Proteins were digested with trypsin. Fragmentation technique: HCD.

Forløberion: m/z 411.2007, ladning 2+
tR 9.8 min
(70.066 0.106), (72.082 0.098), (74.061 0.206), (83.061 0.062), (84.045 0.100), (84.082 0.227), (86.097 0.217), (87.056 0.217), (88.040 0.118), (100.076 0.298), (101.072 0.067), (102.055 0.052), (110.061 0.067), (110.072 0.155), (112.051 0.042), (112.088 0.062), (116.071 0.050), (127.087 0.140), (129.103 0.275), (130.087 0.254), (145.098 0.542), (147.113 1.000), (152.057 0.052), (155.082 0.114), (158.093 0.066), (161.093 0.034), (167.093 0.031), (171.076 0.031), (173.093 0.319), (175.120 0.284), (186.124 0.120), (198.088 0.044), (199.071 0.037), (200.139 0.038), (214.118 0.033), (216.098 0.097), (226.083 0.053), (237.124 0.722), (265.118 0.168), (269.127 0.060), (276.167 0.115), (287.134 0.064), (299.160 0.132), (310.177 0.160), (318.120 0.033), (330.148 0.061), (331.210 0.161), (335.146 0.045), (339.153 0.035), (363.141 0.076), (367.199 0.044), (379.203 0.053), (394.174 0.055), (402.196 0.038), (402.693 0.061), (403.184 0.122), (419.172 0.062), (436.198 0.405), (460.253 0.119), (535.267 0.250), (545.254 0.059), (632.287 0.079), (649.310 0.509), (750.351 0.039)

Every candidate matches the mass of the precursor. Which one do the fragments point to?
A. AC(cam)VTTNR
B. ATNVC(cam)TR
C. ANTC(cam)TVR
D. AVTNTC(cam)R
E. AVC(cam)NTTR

B (ATNVC(cam)TR). The counts of b and y ions that match are 2 for A, 8 for B, 4 for C, 4 for D and 3 for E.

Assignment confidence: very strong
Ion assignments: 145.098 -> a2 | 649.310 -> y5 | 436.198 -> y3 | 173.093 -> b2 | 175.120 -> y1 | 535.267 -> y4 | 87.056 -> immonium N | 74.061 -> immonium T | 276.167 -> y2 | 155.082 -> b2-H2O | 72.082 -> immonium V | 632.287 -> y5-NH3 | 158.093 -> y1-NH3 | 287.134 -> b3 | 112.088 -> immonium R-NH3 | 419.172 -> y3-NH3 | 269.127 -> b3-H2O | 750.351 -> y6 | 402.196 -> p-H2O²⁺